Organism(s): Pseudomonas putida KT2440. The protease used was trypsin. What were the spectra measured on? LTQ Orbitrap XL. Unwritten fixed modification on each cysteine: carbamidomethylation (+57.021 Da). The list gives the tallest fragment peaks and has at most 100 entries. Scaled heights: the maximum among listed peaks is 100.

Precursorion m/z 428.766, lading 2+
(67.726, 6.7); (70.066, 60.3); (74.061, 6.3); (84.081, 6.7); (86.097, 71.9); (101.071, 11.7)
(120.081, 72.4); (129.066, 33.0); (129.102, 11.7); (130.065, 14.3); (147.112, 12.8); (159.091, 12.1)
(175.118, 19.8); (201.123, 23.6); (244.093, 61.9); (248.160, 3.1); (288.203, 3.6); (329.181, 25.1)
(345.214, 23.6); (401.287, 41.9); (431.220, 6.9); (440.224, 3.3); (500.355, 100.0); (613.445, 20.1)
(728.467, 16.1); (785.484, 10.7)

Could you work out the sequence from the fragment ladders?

Given a precursor m/z of 428.766 and a charge of 2+, the neutral mass equals 855.517 Da.

Start at 19.018 (water plus a proton) and follow the y series from the C-terminus:
y1 175.118: +156.100 = R
y2 288.203: +113.085 = L/I
y3 401.287: +113.084 = L/I
y4 500.355: +99.068 = V
y5 613.445: +113.090 = L/I
y6 728.467: +115.022 = D
y7 785.484: +57.017 = G
Step from the final y ion to the whole peptide (MH+): 71.04 = A

Reading the b ions from the N-terminus, with a proton (1.007) as the start:
b? 129.066: +128.059 = a gap (could be Q, or A + G, in either order)
b? 244.093: +115.027 = D

The peptide in the match is AGDIVIIR, at 855.518 Da by calculation. The masses do not tell L from I, so that choice is not read from the ladders.

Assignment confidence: 0.99
Fragment ions: 86.097: immonium L/I | 101.071: a2 | 129.066: b2 | 175.118: y1 | 244.093: b3 | 288.203: y2 | 401.287: y3 | 500.355: y4 | 613.445: y5 | 728.467: y6 | 785.484: y7